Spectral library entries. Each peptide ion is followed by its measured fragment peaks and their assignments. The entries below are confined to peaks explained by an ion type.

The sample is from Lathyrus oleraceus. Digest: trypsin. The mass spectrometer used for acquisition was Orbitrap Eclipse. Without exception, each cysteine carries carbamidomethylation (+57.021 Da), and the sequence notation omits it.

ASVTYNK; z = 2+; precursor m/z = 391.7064
(72.080 474) [immonium V]
(84.080 190) [immonium K-NH3]
(129.102 501) [y1-H2O]
(130.086 78) [y1-NH3]
(131.081 497) [a2]
(136.075 300) [immonium Y]
(147.113 242) [y1]
(159.076 260) [b2]
(159.112 487) [internal SV-CO]
(173.129 106) [internal VT-CO]
(187.108 77) [internal SV]
(201.124 80) [internal VT]
(237.123 382) [internal TY-CO]
(240.134 160) [b3-H2O]
(243.145 133) [y2-H2O]
(244.129 300) [y2-NH3]
(261.156 971) [y2]
(265.119 137) [internal TY]
(278.114 112) [internal YN]
(424.220 444) [y3]
(525.267 999) [y4]
(624.335 297) [y5]
(693.364 79) [y6-H2O]
(711.370 155) [y6]
Chance of being right: 99%

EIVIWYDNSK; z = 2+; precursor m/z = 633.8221
(129.102 84) [y1-H2O]
(130.086 40) [y1-NH3]
(136.076 121) [immonium Y]
(147.113 52) [y1]
(159.091 76) [immonium W]
(185.165 145) [internal IV-CO]
(213.160 48) [internal IV]
(215.139 871) [a2]
(225.124 130) [b2-H2O]
(234.145 47) [y2]
(243.134 400) [b2]
(300.171 60) [internal IW]
(324.192 147) [b3-H2O]
(331.162 33) [y3-NH3]
(342.203 220) [b3]
(348.189 168) [y3]
(398.169 54) [y6-NH3^2]
(437.276 34) [b4-H2O]
(446.189 50) [y4-NH3]
(463.216 270) [y4]
(465.179 38) [internal WYD]
(608.268 34) [y5-H2O]
(609.253 44) [y5-NH3]
(623.354 34) [b5-H2O]
(626.279 569) [y5]
(794.351 44) [y6-H2O]
(795.333 89) [y6-NH3]
(812.357 999) [y6]
(925.442 521) [y7]
(1024.507 397) [y8]
Chance of being right: 99%